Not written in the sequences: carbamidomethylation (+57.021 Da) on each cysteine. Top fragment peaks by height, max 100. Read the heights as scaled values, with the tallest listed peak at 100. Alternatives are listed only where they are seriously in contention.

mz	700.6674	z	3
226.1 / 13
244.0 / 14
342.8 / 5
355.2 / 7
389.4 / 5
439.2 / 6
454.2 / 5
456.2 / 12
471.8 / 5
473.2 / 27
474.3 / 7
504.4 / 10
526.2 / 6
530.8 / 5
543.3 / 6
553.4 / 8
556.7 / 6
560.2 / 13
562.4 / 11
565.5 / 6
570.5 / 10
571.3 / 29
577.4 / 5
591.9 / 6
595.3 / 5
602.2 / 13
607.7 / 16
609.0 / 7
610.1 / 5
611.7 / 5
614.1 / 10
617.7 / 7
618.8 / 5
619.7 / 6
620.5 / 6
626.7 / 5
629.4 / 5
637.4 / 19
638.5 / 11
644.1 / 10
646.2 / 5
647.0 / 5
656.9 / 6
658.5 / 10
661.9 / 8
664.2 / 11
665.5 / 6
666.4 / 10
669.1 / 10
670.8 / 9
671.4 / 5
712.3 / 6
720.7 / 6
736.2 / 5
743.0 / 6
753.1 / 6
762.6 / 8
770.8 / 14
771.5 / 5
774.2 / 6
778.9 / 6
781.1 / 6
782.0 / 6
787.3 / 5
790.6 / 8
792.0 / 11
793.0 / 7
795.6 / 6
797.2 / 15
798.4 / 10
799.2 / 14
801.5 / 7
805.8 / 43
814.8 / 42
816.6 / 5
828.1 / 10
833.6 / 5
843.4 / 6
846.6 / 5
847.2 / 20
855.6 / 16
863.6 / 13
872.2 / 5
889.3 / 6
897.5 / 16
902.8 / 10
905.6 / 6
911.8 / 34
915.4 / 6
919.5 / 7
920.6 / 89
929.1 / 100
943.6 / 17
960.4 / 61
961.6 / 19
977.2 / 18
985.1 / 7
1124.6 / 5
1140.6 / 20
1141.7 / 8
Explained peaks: y4 473.2; y5 560.2; y9 960.4; y15++ 799.2; y17++ 929.1; b10 1140.6; b10++ 571.3; b14++ 770.8; b15++ 814.8; b18++ 977.2; b2-H2O 226.1; b2 or y2-H2O 244.0; y4 iso1 474.3; b10 iso1 1141.7
Leading candidate: NEPYPKPQSVPTTTSPNNE (99%)
Modified residues: none
Precursor mass error: -0.2 ppm
Explained intensity: 32%
Cleavages seen: 6 of 18
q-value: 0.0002
Source protein: Vesicle-associated membrane protein-associated protein scs22 (scs22, Q10484)

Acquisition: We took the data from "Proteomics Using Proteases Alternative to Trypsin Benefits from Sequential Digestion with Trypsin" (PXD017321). Species of origin: Schizosaccharomyces pombe OY26. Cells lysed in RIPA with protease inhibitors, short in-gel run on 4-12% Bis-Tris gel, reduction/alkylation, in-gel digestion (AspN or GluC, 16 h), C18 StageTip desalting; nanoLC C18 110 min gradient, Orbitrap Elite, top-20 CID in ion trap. Experimental condition: strain: oy26; material: whole cell lysate; extract: in-gel digest with GluC. Digestion enzyme: Glu-C. Instrument: LTQ Orbitrap Elite; fragmentation: CID. Expect fragment mass errors of up to 0.5 m/z.